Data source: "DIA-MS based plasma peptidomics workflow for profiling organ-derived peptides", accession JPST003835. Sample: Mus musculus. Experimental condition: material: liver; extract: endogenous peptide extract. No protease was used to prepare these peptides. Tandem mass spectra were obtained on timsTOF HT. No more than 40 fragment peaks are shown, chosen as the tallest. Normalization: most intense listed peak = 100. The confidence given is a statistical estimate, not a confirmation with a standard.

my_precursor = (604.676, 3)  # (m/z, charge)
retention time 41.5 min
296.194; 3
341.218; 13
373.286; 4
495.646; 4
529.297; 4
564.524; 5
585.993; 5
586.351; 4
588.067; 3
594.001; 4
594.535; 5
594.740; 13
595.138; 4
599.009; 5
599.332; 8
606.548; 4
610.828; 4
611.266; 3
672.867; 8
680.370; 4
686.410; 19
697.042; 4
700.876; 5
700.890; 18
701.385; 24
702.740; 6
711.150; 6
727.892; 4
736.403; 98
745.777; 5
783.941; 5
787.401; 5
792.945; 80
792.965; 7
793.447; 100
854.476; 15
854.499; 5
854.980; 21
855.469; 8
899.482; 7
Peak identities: 341.22 is b3, 373.29 is y3, 686.41 is y6, 700.88 is y13(2+), 727.89 is y14-NH3(2+), 736.40 is y14(2+), 783.94 is y15-H2O(2+), 792.95 is y15(2+), 793.45 is y15(2+)+i
Possible sequences:
1. NLLAGLRGEAMPSELKL	90%
Modifications: none; Molecular formula: C79H138N22O24S; Calculated monoisotopic mass: 1810.9975 Da; Protein match: Glyoxylate reductase/hydroxypyruvate reductase (Grhpr, Q91Z53); Position in protein: 312-328